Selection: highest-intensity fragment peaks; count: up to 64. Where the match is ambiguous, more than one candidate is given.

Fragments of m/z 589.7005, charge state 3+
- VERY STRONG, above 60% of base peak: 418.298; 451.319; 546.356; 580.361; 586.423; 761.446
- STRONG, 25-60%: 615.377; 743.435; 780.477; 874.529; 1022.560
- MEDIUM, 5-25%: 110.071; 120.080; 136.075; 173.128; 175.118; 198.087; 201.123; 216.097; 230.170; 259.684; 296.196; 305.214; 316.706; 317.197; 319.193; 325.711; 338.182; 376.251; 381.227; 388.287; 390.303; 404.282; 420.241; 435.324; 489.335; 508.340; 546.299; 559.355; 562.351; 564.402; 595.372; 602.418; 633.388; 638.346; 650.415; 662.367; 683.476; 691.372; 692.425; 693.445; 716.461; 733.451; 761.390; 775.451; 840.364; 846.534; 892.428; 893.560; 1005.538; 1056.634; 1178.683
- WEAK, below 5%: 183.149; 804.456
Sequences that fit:
1. [TMTpro]-LQSQLLSIEK[TMTpro] (0.50)
2. [TMTpro]-LQSQLLSLEK[TMTpro] (0.50)
Precursor neutral mass: 1766.080 Da
Peak annotations (top candidate): 173.128 int(LS-CO), 198.087 int(QS-H2O), 201.123 int(LS), 216.097 int(QS), 305.214 whole tag, 390.303 a1+, 418.298 b1+, 451.319 y1+, 546.356 b2+, 562.351 y2-H2O+, 580.361 y2+, 615.377 b3-H2O+, 633.388 b3+, 693.445 y3+, 733.451 a4+, 743.435 b4-H2O+, 761.446 b4+, 780.477 y4+, 846.534 a5+, 874.529 b5+, 893.560 y5+, 1056.634 b7-H2O+

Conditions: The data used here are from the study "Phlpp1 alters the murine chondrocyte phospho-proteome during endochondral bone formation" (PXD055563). The sample under study is from Mus musculus. Conditions of this sample: material: chondrocytes; extract: total protein (unenriched); fraction: 02. Protease for the digest: trypsin. These spectra were measured on Orbitrap Fusion Lumos.